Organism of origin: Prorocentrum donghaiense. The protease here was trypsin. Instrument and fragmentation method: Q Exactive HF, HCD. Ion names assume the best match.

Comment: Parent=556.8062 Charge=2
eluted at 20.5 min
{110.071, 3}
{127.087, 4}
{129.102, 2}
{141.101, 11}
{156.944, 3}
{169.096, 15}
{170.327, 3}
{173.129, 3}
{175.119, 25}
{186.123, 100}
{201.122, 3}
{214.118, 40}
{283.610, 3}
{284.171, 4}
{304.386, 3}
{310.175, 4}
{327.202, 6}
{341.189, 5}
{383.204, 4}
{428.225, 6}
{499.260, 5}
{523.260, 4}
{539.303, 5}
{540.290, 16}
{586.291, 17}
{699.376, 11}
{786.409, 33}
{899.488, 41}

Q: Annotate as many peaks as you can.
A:
284.171,y2
341.189,y3
428.225,y4
499.260,y5
586.291,y6
699.376,y7
786.409,y8
899.488,y9
214.118,b2
327.202,b3
129.102,y1-H2O
310.175,b3-NH3
186.123,a2
173.129,internal LS-CO
201.122,internal LS
110.071,H immonium

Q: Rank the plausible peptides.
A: NVLSISASGHK (prob. 99%)

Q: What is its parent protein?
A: glutamate decarboxylase (PCOR1329_LOCUS75445, A0ABN9XC93, Prorocentrum cordatum), residues 272 to 282.

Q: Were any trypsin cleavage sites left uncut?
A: Missed sites: 0.

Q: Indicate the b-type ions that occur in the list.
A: b2 and b3.